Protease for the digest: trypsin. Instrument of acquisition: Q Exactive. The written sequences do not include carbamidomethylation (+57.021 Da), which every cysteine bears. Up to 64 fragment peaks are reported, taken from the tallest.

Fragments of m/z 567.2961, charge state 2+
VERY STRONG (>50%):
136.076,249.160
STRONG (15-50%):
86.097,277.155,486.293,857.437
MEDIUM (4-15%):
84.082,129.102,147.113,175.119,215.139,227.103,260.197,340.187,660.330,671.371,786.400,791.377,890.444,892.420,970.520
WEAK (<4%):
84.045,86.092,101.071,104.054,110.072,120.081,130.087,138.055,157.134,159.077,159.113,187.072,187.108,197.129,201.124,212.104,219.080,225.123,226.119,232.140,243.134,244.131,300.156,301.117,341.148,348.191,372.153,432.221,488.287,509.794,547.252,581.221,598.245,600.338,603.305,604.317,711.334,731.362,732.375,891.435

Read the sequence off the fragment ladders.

From precursor m/z 567.2961 and charge 2+, the neutral mass comes to 1132.578 Da.

y ions, from the C-terminus, starting at water plus a proton (19.018):
y1 147.113: +128.095 = K
y2 260.197: +113.084 = L/I
y4 486.293: +226.096 = a gap that may be E + P (this step gives no order)
y5 600.338: +114.045 = N
y6 671.371: +71.033 = A
y7 786.400: +115.029 = D
y8 857.437: +71.037 = A
y9 970.520: +113.083 = L/I
Subtract the last y ion from the whole peptide (MH+): 163.06 = Y

The b ions, taken from the N-terminus, build up from a proton (1.007):
b2 277.155: +276.148 = a gap that may be L/I + Y (this step gives no order)
b3 348.191: +71.036 = A

Result: YLADAN<gap 226.096>LK, incomplete where a mass is shown. L = Leu or Ile.

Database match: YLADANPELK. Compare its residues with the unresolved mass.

226.096 Da is PE, whose residues add up to 226.095.
Peptide mass: 1132.576 Da (calculated).

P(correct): 0.99
Fragment annotation: [(84.05, "imm E-H2O"), (84.08, "imm K-NH3"), (86.10, "imm L/I"), (129.10, "y1-H2O"), (130.09, "y1-NH3"), (136.08, "imm Y"), (147.11, "y1"), (159.08, "AD-CO internal"), (187.07, "AD internal"), (212.10, "NP internal"), (215.14, "EL-CO internal"), (225.12, "EL-H2O internal"), (227.10, "PE internal"), (243.13, "EL internal"), (249.16, "a2"), (260.20, "y2"), (277.16, "b2"), (300.16, "LAD internal"), (301.12, "DAN internal"), (340.19, "PEL internal"), (341.15, "NPE internal"), (348.19, "b3"), (372.15, "ADAN internal"), (486.29, "y4"), (600.34, "y5"), (671.37, "y6"), (786.40, "y7"), (857.44, "y8"), (970.52, "y9")]